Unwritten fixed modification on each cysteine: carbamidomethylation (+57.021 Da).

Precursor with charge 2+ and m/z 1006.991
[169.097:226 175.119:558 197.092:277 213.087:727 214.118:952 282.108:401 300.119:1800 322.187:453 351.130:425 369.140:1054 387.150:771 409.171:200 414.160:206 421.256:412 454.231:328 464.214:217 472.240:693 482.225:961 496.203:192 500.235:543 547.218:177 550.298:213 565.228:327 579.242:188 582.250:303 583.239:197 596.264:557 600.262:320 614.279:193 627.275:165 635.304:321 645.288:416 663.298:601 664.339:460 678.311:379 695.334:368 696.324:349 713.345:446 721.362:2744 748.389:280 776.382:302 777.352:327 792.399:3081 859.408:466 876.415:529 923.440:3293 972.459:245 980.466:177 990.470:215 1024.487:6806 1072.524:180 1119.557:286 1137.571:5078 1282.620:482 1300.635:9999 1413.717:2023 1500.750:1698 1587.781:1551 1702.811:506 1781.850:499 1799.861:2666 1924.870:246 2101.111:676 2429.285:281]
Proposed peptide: VNPDSSIYLTMAGNEVFR
Conf.: 0.98
Lower-ranked matches: none
Modified residues: none; Chemical formula: C88H137N23O29S; Calculated monoisotopic mass: 2011.9673 Da; Explained intensity: 85%; Cleavages seen: 16 of 17; Species: Enterobacter cloacae
Annotation: y1+ (175.119), b2-NH3+ (197.092), internal-PD (213.087), b2+ (214.118), internal-PDS-H2O (282.108), internal-PDS (300.119), y2+ (322.187), internal-PDSS (387.150), b4-NH3+ (409.171), internal-NPDS (414.160), y3+ (421.256), b5-NH3+ (496.203), internal-PDSSI (500.235), y4+ (550.298), b6-H2O+ (582.250), b6-NH3+ (583.239), b6+ (600.262), internal-PDSSIY (663.298), y5+ (664.339), b7-H2O+ (695.334), b7-NH3+ (696.324), b7+ (713.345), y6+ (721.362), y7+ (792.399), b8+ (876.415), y8+ (923.440), b9-NH3+ (972.459), y9+ (1024.487), b10-H2O+ (1072.524), y10-H2O+ (1119.557), y10+ (1137.571), y11-H2O+ (1282.620), y11+ (1300.635), y12+ (1413.717), y13+ (1500.750), y14+ (1587.781), y15+ (1702.811), y16-H2O+ (1781.850), y16+ (1799.861)

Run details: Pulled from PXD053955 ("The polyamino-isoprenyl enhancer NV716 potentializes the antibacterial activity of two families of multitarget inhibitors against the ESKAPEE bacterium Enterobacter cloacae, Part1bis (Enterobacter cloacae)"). Species of origin: Enterobacter cloacae. Sample conditions: strain: ATCC 23355; material: cell lysate; extract: streptavidin enrichment of click-labelled proteins. The digest was prepared with trypsin. Recorded on Q Exactive Plus. Peaks come from MaxQuant's processed lists, in which most multiply charged fragments are given as 1+.